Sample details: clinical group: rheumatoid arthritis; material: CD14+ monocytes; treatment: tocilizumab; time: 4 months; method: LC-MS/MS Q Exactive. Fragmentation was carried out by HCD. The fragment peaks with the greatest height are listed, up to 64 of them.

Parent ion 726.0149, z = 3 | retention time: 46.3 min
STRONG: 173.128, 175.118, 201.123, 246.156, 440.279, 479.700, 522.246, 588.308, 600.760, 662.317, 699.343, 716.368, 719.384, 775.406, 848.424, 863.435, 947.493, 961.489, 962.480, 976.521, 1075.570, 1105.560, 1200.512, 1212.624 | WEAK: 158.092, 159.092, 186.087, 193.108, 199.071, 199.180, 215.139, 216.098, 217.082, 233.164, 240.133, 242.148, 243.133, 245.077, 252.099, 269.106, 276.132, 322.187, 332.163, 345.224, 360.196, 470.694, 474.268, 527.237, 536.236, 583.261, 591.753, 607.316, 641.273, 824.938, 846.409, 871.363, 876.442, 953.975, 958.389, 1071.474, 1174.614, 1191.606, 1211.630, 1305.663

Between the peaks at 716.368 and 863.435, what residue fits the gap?
The gap equals 147.067 and corresponds to phenylalanine (F), which has a residue mass of 147.068.

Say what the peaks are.
m/z 175.12: y1 +R
m/z 246.16: y2 +A
m/z 345.22: y3 +V
m/z 474.27: y4 +E
m/z 588.31: y5 +N
m/z 716.37: y6 +Q
m/z 863.44: y7 +F
m/z 976.52: y8 +I
m/z 1105.56: y9 +E
m/z 1305.66: y11 +SL
m/z 269.11: b2 +HM
m/z 641.27: b5 +KED
m/z 871.36: b7 +TE
m/z 958.39: b8 +S
m/z 479.70: b8^2
m/z 1071.47: b9 +L
m/z 536.24: b9^2
m/z 1200.51: b10 +E
m/z 600.76: b10^2
m/z 158.09: y1-NH3
m/z 699.34: y6-NH3
m/z 846.41: y7-NH3
m/z 470.69: b8-H2O^2
m/z 527.24: b9-H2O^2
m/z 591.75: b10-H2O^2
m/z 173.13: SL-CO internal
m/z 199.07: DT-H2O internal
m/z 201.12: SL internal
m/z 215.14: LE-CO internal
m/z 217.08: DT internal
m/z 243.13: LE internal
m/z 245.08: ED internal
m/z 276.13: FQ internal

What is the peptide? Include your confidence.
HMKEDTESLEIFQNEVAR
Match probability: 99%